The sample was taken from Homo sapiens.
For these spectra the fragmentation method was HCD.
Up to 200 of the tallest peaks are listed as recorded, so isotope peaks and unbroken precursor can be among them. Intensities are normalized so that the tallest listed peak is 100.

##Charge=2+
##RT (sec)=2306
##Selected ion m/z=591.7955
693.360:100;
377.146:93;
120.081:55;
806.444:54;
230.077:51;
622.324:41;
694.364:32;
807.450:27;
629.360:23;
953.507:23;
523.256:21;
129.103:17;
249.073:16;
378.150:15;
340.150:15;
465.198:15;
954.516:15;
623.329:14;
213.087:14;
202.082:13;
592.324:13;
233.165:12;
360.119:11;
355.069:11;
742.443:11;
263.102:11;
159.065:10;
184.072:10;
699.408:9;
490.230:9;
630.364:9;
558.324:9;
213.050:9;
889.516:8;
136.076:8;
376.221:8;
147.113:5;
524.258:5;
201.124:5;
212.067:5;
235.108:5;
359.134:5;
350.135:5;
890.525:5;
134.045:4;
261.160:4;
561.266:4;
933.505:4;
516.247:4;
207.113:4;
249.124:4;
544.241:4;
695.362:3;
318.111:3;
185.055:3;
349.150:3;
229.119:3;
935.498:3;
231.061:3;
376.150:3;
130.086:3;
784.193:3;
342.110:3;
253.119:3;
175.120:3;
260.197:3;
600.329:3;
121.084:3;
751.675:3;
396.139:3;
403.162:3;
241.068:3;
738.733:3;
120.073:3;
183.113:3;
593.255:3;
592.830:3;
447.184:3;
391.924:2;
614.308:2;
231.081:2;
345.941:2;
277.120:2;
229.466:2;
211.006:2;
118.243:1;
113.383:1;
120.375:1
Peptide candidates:
1) NDFLAVM[Oxidation]TQK: 99%
Modified residues: oxidation on M7
Formula: C51H83N13O17S
Theoretical neutral mass: 1181.5751 Da
Mass error: +1.2 ppm
Bonds covered: 7 of 9
Organism: Homo sapiens
Neutral mass: 1181.576 Da
Order not shown by the fragments: N1-D2, T8-Q9
Matched peaks: imm F (120.081), imm F isotope (121.084), y1-H2O (129.103), y1-NH3 (130.086), y1 (147.113), a2 (202.082), b2-H2O (212.067), b2-NH3 (213.050), b2 (230.077), b2 isotope (231.081), internal FL-CO (233.165), internal DF-CO (235.108), internal FL (261.160), internal DF (263.102), a3 (349.150), b3-H2O (359.134), b3-NH3 (360.119), y3 (376.221), b3 (377.146), b3 isotope (378.150), b4 (490.230), y4 (523.256), y4 isotope (524.258), b5-NH3 (544.241), y5-CH4SO (558.324), b5 (561.266), y5 (622.324), y5 isotope (623.329), y6-CH4SO (629.360), y6-CH4SO isotope (630.364), y6 (693.360), y6 isotope (694.364), y6 2nd isotope (695.362), y7-CH4SO (742.443), y7 (806.444), y7 isotope (807.450), y8-CH4SO (889.516), y8-CH4SO isotope (890.525), y8-H2O (935.498), y8 (953.507), y8 isotope (954.516)